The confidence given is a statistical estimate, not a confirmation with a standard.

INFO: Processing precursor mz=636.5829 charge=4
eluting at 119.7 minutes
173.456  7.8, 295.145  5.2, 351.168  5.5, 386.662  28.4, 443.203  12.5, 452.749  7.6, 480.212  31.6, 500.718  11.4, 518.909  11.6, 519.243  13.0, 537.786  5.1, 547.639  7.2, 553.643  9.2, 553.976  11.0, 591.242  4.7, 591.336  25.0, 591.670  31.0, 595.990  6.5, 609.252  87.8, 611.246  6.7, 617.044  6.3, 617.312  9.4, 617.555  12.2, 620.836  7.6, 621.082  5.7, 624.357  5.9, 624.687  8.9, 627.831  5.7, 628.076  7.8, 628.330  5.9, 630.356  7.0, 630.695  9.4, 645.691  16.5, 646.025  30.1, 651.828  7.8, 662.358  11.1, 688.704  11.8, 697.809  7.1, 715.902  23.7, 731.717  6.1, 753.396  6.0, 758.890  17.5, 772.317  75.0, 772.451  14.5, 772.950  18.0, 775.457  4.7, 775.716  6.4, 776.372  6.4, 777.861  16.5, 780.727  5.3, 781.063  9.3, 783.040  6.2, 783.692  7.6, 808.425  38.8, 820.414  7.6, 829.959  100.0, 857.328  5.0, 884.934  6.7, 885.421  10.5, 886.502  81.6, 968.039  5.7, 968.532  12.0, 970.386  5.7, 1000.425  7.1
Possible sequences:
1) RIQTYLESTKPIIDLYEEM[+15.9949]GK | 0.99
Mods: oxidation on M19; Elemental formula: C113H183N27O37S; Mass error: +1.4 ppm; Bond coverage: 11 of 20; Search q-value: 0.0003; Source protein: UMP-CMP kinase (Cmpk1, Q9DBP5); Protein's organism: Mus musculus; Neutral mass: 2542.302 Da; Stretches of unproven order: R1-Y5, S8-I12, G20-K21
Peak identities:
m/z 351.168: y3
m/z 386.662: y6(2+)
m/z 443.203: y7(2+)
m/z 452.749: b7(2+)
m/z 480.212: y4
m/z 500.718: y8(2+)
m/z 537.786: b9-H2O(2+)
m/z 553.643: b14(3+)
m/z 553.976: b14(3+) M+1
m/z 591.242: y5-H2O
m/z 591.336: b15(3+)
m/z 591.670: b15(3+) M+1
m/z 609.252: y5
m/z 645.691: b16(3+)
m/z 646.025: b16(3+) M+1
m/z 662.358: b5
m/z 688.704: b17(3+)
m/z 715.902: b12(2+)
m/z 731.717: b18(3+)
m/z 772.317: y6
m/z 772.451: b13(2+)
m/z 772.950: b13(2+) M+1
m/z 780.727: b19(3+)
m/z 781.063: b19(3+) M+1
m/z 820.414: y14(2+)
m/z 829.959: b14(2+)
m/z 884.934: y15(2+)
m/z 886.502: b15(2+)
m/z 968.039: b16(2+)
m/z 1000.425: y8

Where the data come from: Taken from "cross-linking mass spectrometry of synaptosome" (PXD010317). Species of origin: Mus musculus. Recorded for this sample: run type: fraction series; strain: C57BL/6; material: hippocampus; extract: synaptosome fraction; treatment: DSSO cross-linking; fraction: SCX fraction 19. The proteins were cleaved with trypsin. Spectra were acquired by CID fragmentation; the instrument was LTQ Orbitrap Elite.